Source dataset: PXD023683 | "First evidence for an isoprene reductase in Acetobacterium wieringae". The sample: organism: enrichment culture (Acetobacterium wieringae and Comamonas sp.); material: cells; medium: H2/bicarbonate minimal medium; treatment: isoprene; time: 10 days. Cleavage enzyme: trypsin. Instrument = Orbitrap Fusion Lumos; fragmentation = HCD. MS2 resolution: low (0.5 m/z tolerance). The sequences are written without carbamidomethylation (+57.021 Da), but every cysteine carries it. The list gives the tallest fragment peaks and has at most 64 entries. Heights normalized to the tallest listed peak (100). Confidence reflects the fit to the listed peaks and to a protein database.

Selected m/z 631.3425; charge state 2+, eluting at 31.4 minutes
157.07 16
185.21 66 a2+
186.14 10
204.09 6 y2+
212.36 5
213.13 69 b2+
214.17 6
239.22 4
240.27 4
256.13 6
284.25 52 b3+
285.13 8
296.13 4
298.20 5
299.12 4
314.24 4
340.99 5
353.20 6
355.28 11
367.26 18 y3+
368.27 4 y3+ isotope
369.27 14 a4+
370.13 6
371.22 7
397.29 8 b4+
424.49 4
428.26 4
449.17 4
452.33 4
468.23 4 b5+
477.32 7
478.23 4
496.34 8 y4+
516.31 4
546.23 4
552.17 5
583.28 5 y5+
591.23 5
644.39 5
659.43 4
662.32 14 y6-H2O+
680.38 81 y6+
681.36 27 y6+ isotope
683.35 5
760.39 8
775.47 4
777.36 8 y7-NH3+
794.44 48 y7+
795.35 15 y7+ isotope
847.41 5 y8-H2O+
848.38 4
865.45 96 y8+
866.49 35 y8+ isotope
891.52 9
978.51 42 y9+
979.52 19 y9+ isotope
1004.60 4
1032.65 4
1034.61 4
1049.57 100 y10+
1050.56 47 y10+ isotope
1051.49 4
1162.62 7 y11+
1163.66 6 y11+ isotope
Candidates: {"VLAIANPSEYGK": 0.99}
Modified residues: none
Formula: C57H92N14O18
Calculated monoisotopic mass: 1260.6714 Da
Error: -0.8 ppm
Bonds covered: 10 of 11
Measured neutral mass: 1260.670 Da